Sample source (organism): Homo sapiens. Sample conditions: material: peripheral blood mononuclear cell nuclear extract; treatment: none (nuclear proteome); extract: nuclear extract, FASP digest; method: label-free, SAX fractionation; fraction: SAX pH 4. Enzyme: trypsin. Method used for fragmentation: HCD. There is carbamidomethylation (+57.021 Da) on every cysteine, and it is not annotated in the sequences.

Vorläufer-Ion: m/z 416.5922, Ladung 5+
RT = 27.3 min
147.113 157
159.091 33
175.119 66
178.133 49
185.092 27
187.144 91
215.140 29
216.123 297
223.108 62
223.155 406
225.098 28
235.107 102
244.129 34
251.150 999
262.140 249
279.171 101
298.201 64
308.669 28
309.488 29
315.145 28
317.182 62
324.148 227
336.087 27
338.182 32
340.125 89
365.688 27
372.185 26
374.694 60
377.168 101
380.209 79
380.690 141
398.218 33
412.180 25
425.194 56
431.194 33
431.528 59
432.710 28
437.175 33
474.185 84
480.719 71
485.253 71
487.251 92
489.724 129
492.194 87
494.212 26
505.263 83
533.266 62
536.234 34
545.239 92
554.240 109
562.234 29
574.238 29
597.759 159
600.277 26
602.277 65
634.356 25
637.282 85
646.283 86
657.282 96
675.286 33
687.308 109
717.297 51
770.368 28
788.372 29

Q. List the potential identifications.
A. LTWHSYPSEDDDKKDDK 99%

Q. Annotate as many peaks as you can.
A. 147.113 is y1, 159.091 is immonium W, 187.144 is a2, 215.140 is b2, 244.129 is y2-18, 262.140 is y2, 308.669 is y5-17(2+), 317.182 is y5(2+), 365.688 is y6-18(2+), 374.694 is y6(2+), 377.168 is y3, 425.194 is int(TWH), 431.194 is y11(3+), 474.185 is int(DDDK), 480.719 is y8-18(2+), 487.251 is y4-18, 489.724 is y8(2+), 505.263 is y4, 545.239 is y9-18(2+), 554.240 is y9(2+), 574.238 is int(WHSY), 597.759 is y10(2+), 637.282 is y11-18(2+), 646.283 is y11(2+), 657.282 is b11-18(2+), 770.368 is b6-18, 788.372 is b6

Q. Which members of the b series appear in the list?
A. b2 and b6.